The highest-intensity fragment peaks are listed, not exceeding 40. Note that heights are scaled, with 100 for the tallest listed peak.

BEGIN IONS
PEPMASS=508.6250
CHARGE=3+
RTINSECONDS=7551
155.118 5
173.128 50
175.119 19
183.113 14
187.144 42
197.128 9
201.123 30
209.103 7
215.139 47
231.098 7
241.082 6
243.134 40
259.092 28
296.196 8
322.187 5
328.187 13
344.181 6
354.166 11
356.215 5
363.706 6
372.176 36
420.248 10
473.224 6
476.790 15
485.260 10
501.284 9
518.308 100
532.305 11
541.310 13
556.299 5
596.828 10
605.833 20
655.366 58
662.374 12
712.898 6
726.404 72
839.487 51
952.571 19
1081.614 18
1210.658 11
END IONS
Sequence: VTLEELLAHPFVR
Certainty: confident, 99%
From protein: site-specific DNA-methyltransferase (adenine-specific) (hsdM, Q5LPW6); Residues: 656-668; Organism: Ruegeria pomeroyi; Precursor neutral mass: 1522.853 Da; Order taken from the database: P10-V12
Labelled peaks: 175.119 y1; 518.308 y4; 655.366 y5; 328.187 y5 2+; 726.404 y6; 363.706 y6 2+; 839.487 y7; 420.248 y7 2+; 952.571 y8; 476.790 y8 2+; 1081.614 y9; 541.310 y9 2+; 1210.658 y10; 605.833 y10 2+; 662.374 y11 2+; 712.898 y12 2+; 201.123 b2; 501.284 y4-NH3; 532.305 y9-H2O 2+; 596.828 y10-H2O 2+; 183.113 b2-H2O; 296.196 b3-H2O; 173.128 a2; 187.144 internal TL-CO; 197.128 internal TL-H2O; 209.103 internal AH; 215.139 internal TL; 231.098 internal EE-CO; 241.082 internal EE-H2O; 243.134 internal LE; 259.092 internal EE; 322.187 internal LAH; 344.181 internal TLE; 354.166 internal LEE-H2O; 356.215 internal ELL; 372.176 internal LEE; 473.224 internal TLEE; 485.260 internal LEEL

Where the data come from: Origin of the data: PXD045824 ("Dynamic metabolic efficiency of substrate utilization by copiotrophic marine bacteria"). The study covers Alteromonas macleodii and Ruegeria pomeroyi DSS-3. The sample: strain: DSS-3; material: cells; medium: acetate. Digestion enzyme: trypsin. MS instrument: Orbitrap Fusion.